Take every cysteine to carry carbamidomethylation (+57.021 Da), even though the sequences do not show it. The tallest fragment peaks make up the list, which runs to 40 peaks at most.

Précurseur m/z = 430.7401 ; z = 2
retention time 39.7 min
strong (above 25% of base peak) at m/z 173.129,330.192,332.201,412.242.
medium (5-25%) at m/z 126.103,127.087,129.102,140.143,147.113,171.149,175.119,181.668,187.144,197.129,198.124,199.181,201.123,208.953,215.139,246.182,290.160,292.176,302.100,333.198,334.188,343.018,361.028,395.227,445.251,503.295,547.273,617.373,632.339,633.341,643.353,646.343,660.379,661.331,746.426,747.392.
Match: ITVDGEVK
Confidence: 90%
Modified residues: none
Elemental formula: C37H65N9O14
Monoisotopic mass: 859.4651 Da
Precursor error: +0.6 ppm
Intensity explained: 15%
Bonds covered: 5 of 7
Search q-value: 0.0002
Measured neutral mass: 859.466 Da
Explained peaks: 129.102 = y1-H2O, 147.113 = y1, 187.144 = a2, 197.129 = b2-H2O, 215.139 = b2, 246.182 = y2, 547.273 = y5, 646.343 = y6, 747.392 = y7

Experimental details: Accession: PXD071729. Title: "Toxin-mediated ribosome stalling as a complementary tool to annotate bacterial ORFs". The sample was obtained from Mycobacterium tuberculosis H37Rv. The protein sample was treated with trypsin for digestion. Instrument of acquisition: Orbitrap Eclipse.